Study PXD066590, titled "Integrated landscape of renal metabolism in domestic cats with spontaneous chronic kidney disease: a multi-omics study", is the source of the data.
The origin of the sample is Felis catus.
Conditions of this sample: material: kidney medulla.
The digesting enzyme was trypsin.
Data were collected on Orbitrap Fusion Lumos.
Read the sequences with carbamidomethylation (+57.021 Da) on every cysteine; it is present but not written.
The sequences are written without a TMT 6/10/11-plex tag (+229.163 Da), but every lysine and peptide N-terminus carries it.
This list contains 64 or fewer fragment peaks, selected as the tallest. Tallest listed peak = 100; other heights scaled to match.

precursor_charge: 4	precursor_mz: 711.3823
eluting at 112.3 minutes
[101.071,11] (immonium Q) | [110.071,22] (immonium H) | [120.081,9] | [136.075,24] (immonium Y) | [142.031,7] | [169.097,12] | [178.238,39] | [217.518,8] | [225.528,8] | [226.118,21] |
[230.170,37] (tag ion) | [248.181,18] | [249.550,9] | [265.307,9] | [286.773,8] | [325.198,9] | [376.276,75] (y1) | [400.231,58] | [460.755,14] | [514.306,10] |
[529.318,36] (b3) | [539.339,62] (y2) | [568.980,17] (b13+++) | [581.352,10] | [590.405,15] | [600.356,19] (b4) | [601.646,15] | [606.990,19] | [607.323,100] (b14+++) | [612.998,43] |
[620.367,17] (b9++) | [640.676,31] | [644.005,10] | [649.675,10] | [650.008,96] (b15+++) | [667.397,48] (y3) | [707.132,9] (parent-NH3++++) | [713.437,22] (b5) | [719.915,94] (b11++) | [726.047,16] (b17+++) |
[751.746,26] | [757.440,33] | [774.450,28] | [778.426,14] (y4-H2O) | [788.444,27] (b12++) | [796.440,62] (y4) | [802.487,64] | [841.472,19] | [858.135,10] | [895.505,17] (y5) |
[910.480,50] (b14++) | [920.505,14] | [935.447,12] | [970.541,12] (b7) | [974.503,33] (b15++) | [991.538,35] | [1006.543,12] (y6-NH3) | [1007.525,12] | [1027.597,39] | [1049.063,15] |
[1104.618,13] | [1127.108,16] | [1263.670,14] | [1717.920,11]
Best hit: LADALQELRAQHEDQVEQYK [99%]
Molecular formula: C118[13C]8H202N32[15N]2O40; Monoisotopic mass: 2841.5027 Da; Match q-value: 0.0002; Taxon: Felis catus